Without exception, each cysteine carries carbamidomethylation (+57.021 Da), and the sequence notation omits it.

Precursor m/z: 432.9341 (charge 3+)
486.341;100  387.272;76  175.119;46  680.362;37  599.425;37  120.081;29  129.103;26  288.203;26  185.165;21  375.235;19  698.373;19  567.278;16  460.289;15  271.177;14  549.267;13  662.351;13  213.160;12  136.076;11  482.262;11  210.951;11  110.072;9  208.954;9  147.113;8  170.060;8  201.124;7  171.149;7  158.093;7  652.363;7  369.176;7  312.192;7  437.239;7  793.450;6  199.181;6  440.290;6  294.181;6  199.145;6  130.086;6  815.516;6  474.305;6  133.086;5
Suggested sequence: EEKPTLLVVLR [almost certain]
Elemental formula: C59H105N15O17; Calculated mass: 1295.7813 Da; Precursor mass error: -0.6 ppm; Share of listed intensity explained: 66%; Source protein: Protein SEY1 homolog (Tb10.61.2200, Q388F1); Location: 199-209; Observed mass: 1295.780 Da; Order not shown by the fragments: E1-L6
Assignments: [(486.341, "y4"), (387.272, "y3"), (175.119, "y1"), (680.362, "b6-H2O"), (599.425, "y5"), (288.203, "y2"), (185.165, "internal LV-CO"), (698.373, "b6"), (567.278, "b5-H2O"), (271.177, "y2-NH3"), (213.160, "internal LV"), (171.149, "internal VV-CO"), (158.093, "y1-NH3"), (369.176, "b3-H2O"), (312.192, "internal PTL"), (793.450, "b7-H2O"), (440.290, "internal KPTL"), (294.181, "internal PTL-H2O"), (199.145, "internal VV")]

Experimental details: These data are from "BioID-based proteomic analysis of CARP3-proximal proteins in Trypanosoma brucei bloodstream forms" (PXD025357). organism=Trypanosoma brucei. Digestion was done with trypsin. The instrument used was Q Exactive. The software merged each recognised isotope cluster into one peak at charge 1.